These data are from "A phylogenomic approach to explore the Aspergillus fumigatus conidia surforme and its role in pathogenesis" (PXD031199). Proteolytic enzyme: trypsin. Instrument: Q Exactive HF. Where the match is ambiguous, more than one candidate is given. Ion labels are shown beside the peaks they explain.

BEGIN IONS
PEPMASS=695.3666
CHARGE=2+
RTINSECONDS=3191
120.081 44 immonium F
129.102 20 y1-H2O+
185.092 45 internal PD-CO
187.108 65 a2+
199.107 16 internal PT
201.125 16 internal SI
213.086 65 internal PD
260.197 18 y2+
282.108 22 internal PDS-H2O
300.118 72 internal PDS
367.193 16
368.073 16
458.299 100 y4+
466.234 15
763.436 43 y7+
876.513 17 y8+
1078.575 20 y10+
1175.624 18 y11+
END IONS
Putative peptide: DVPDSITGFPTIK - 0.99
Error: -0.1 ppm
Share of listed intensity explained: 93%
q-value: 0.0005
Cleavage: one end was not made by the enzyme